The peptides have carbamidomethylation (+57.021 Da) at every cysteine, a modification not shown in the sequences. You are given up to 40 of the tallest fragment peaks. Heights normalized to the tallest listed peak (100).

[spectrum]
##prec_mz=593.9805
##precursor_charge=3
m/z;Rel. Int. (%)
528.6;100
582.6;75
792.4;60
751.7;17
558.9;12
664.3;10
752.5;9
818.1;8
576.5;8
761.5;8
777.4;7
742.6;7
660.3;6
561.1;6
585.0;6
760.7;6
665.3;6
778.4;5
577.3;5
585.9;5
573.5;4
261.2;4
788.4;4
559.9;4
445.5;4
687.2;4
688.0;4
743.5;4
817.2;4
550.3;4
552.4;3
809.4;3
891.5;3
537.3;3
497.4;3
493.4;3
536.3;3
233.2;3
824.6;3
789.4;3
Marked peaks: 536.3 (y4+), 664.3 (y5+ +Q), 777.4 (y6+ +L), 891.5 (y7+ +N), 261.2 (b2+ +FL), 660.3 (b6+), 788.4 (b7+ +Q), 558.9 (b10++ +TNL), 233.2 (a2+), 665.3 (y5+ isotope)
Best hit: FLEQAAQTNLQEFLK
Certainty: 90%
Mods: none; Chemical formula: C81H126N20O25; Mass error: -0.4 ppm; Observed mass: 1778.920 Da

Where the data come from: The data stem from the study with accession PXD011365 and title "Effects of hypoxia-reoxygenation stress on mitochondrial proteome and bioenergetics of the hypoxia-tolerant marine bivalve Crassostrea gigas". Species sampled: Magallana gigas. Sample conditions: material: gill mitochondria; extract: phosphoprotein-enriched mitochondrial proteins. The digestion used trypsin. Fragments were measured at unit resolution, so match them within 0.5 m/z.